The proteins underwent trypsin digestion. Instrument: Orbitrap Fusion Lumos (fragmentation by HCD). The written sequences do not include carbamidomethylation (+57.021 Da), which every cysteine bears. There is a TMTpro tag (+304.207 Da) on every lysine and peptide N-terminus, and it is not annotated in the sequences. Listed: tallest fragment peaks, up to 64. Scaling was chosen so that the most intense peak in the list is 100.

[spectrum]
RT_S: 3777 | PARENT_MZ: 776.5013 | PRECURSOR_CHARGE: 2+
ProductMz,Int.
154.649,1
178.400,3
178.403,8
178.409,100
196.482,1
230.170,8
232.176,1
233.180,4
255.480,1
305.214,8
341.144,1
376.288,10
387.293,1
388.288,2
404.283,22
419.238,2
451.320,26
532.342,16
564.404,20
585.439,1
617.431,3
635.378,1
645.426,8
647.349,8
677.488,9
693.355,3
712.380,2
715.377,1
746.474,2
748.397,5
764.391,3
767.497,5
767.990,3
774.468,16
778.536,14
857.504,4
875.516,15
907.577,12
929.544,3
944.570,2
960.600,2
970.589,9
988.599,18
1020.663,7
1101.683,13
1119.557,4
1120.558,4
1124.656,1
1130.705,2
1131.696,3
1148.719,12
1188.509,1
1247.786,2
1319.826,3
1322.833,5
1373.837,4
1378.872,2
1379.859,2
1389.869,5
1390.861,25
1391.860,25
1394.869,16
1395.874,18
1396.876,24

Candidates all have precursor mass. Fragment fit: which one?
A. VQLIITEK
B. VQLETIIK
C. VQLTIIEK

B - VQLETIIK.

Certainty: near certain, 99%
Interpreted peaks: 305.214 cleaved tag, 376.288 a1, 404.283 b1, 451.320 y1, 532.342 b2, 564.404 y2, 617.431 a3, 645.426 b3, 677.488 y3, 746.474 a4, 767.497 p-H2O^2, 767.990 p-NH3^2, 774.468 b4, 778.536 y4, 857.504 b5-H2O, 875.516 b5, 907.577 y5, 960.600 a6, 970.589 b6-H2O, 988.599 b6, 1020.663 y6, 1101.683 b7, 1130.705 y7-H2O, 1131.696 y7-NH3, 1148.719 y7